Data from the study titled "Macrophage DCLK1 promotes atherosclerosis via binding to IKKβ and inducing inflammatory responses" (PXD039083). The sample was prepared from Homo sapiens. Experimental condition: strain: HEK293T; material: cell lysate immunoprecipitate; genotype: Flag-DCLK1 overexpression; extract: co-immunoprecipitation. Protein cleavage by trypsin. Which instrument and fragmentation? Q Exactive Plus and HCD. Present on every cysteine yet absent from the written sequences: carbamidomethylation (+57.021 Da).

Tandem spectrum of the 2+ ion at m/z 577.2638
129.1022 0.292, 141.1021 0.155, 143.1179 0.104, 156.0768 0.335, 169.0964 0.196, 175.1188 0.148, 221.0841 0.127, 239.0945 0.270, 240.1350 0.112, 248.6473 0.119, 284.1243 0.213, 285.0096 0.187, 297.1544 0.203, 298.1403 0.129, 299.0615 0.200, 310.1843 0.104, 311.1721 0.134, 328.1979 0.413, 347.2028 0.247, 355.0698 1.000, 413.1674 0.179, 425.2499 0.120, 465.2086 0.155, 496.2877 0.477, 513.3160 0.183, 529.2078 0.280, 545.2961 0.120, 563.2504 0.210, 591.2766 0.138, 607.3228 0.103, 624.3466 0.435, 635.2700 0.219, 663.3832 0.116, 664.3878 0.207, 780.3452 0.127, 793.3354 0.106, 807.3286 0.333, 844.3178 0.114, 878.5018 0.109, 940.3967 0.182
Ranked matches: {"GRFSDEDATR": "almost certain, 99%"}
Elemental formula: C46H72N16O19
Bonds covered: 5 of 9
Observed mass: 1152.513 Da
Order taken from the database: G1-R2, S4-D5, E6-D7, A8-T9
Peak identities:
| m/z | ion |
|---|---|
| 175.1188 | y1 |
| 347.2028 | y3 |
| 563.2504 | b5 |
| 591.2766 | y5 |
| 793.3354 | y7 |
| 807.3286 | b7 |
| 940.3967 | y8 |